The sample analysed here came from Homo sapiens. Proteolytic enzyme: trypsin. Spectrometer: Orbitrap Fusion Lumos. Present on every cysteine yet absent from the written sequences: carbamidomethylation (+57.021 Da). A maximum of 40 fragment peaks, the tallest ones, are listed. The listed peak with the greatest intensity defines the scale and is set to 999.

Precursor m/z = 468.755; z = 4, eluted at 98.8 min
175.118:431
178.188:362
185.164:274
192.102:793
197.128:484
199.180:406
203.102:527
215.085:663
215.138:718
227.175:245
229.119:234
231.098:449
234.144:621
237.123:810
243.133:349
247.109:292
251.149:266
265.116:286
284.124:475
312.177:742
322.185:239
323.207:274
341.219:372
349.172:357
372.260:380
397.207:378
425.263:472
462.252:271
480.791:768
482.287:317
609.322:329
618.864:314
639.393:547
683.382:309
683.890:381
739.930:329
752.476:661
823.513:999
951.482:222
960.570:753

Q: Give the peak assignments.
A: {"y1": 175.118, "y2": 312.177, "y3": 425.263, "y5": 639.393, "y6": 752.476, "y7": 823.513, "y8": 960.570, "y8 2+": 480.791, "y10 2+": 618.864, "y11 2+": 683.382, "y12 2+": 739.930, "b2": 265.116, "b2-H2O": 247.109, "a2": 237.123, "internal LT-H2O": 197.128, "internal LL-CO": 199.180, "internal TE-CO": 203.102, "internal LT": 215.138, "internal LL": 227.175, "internal TE": 231.098, "internal EL": 243.133, "internal IH": 251.149, "internal IHA": 322.185}

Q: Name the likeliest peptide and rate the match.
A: YTELEYIHALTLLHR, 0.99